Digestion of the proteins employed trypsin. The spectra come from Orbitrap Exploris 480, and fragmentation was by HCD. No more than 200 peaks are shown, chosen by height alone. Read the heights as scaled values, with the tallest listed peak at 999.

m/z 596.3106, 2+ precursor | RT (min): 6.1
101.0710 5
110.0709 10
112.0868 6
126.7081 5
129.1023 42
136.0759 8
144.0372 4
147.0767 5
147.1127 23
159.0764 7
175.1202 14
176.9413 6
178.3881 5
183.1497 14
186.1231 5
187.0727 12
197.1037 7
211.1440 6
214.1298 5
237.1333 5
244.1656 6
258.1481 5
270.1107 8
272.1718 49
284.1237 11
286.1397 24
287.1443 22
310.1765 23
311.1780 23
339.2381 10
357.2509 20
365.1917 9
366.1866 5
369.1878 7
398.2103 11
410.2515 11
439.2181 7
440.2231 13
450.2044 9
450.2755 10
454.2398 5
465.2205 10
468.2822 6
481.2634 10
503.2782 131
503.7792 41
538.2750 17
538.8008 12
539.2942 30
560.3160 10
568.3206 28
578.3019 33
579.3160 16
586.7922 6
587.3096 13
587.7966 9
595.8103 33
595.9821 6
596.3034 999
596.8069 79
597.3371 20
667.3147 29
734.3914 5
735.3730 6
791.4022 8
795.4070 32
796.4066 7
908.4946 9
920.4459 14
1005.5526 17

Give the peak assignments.
y1 +R = 175.1202 | y2 +P = 272.1718 | y4 +HE = 538.2750 | y5 +E = 667.3147 | y6 +K = 795.4070 | y6(2+) = 398.2103 | y7 +I = 908.4946 | y8 +P = 1005.5526 | y8(2+) = 503.2782 | b2 +GE = 187.0727 | b3 +P = 284.1237 | b7 = 791.4022 | b8 +E = 920.4459 | a2 = 159.0764 | precursor-H2O(2+) = 587.3096 | precursor-NH3(2+) = 587.7966 | internal-PI-CO = 183.1497 | internal-PI = 211.1440 | internal-PIK = 339.2381 | internal-EPIK = 468.2822 | H immonium = 110.0709 | R-NH3 immonium = 112.0868 | y8(2+) iso1 = 503.7792 | y6 iso1 = 796.4066

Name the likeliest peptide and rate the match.
GEPIKEHEPR [99%]

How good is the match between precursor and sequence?
Expected m/z 596.3095; deviation +1.9 ppm.

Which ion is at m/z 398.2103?
At m/z 398.2103 the ion is y6(2+), which denotes the last 6 residues (KEHEPR), charge 2+.

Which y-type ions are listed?
y1, y2, y4, y5, y6, y7 and y8.